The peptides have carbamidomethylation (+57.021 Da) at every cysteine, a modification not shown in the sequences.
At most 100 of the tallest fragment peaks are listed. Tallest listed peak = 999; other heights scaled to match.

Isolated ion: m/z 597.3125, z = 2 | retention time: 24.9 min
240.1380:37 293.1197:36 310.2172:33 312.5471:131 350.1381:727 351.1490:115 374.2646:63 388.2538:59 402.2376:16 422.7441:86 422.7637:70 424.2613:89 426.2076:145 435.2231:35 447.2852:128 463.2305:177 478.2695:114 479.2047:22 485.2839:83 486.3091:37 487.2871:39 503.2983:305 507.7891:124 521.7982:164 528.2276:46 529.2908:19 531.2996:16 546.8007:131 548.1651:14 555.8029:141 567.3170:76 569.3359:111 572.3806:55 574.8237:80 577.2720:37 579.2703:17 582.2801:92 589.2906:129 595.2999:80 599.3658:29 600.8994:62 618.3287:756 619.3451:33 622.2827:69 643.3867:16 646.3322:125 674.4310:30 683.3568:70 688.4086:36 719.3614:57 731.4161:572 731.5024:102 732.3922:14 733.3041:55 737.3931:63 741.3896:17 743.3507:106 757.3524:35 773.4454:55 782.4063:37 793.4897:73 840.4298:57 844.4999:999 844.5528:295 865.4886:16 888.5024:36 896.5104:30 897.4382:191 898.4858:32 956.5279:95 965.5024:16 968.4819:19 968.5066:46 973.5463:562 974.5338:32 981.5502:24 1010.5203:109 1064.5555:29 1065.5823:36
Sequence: GYEIIDEAKR, almost certain
Precursor error: +1.4 ppm; Neutral mass: 1192.610 Da
Identified fragments:
293.1197 → int(YE)
350.1381 → b3
463.2305 → b4
478.2695 → y8-H2O^2+
485.2839 → y4-H2O
503.2983 → y4
618.3287 → y5
731.4161 → y6
844.4999 → y7
956.5279 → y8-NH3
973.5463 → y8

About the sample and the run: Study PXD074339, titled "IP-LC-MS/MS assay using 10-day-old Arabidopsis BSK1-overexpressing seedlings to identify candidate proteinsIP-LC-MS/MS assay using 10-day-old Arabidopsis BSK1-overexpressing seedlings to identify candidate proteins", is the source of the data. Sample: Arabidopsis thaliana. Sample details: material: seedlings; time: 10 days; extract: anti-GFP immunoprecipitation. The enzyme used for digestion was trypsin. How were the spectra acquired? On timsTOF Pro, using CID.